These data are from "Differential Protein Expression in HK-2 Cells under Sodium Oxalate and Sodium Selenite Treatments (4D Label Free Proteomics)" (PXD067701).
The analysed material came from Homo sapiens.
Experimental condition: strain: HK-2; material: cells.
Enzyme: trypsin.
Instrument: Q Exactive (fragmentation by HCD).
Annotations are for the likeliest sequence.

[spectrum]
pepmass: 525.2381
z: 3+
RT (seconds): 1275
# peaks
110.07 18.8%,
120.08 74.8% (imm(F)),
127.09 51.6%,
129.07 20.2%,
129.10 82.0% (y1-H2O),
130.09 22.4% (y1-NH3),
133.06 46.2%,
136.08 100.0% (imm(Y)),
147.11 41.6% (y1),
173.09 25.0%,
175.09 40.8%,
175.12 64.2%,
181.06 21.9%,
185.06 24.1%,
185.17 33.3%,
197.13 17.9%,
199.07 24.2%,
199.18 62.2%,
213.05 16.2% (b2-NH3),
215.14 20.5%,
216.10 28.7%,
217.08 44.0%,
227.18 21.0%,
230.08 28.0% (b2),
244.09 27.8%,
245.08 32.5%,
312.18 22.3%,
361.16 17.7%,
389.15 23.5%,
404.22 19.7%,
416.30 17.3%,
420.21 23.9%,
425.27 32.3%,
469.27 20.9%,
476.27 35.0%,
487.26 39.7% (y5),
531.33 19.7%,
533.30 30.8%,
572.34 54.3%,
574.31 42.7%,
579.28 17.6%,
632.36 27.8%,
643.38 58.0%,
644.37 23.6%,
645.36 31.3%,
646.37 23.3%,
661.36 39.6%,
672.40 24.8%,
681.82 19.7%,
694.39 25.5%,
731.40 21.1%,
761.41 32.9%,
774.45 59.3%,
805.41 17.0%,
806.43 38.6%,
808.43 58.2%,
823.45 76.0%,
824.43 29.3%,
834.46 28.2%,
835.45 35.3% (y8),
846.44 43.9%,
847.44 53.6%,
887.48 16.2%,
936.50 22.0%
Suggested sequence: DNMFC[Carbamidomethyl]AGYKPGEGK, possible, 40%; alternatively another sequence or form, possible, 60%
Neutral mass: 1572.692 Da